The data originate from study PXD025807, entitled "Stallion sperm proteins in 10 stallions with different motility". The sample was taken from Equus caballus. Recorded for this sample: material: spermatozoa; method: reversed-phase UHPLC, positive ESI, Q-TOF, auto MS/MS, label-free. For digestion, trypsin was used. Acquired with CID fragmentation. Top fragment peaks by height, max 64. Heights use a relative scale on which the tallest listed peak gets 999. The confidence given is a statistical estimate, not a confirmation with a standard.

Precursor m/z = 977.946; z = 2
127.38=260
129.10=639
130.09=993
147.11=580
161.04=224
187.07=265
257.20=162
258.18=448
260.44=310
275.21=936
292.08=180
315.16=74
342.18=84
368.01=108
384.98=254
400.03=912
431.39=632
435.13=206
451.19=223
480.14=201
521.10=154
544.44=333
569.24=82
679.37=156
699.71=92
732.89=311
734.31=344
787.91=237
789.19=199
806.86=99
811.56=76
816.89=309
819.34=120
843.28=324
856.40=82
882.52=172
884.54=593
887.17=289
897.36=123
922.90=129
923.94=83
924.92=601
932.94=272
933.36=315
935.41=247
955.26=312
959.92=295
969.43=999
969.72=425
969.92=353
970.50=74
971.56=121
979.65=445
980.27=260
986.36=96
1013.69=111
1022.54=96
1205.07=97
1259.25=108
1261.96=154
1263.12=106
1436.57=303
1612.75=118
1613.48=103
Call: GEGVC[Carbamidomethyl]STQNSQQC[Carbamidomethyl]MLKK
Estimated probability: 99%
Modifications: carbamidomethylation on C5 and carbamidomethylation on C13
Bonds covered: 9 of 16
Peak identities:
* 147.11 = y1
* 275.21 = y2
* 679.37 = y5
* 1612.75 = y13
* 806.86 = y13(2+)
* 856.40 = y14(2+)
* 187.07 = b2
* 819.34 = b8
* 933.36 = b9
* 1436.57 = b13
* 129.10 = y1-H2O
* 130.09 = y1-NH3
* 257.20 = y2-H2O
* 258.18 = y2-NH3
* 969.43 = precursor-NH3(2+)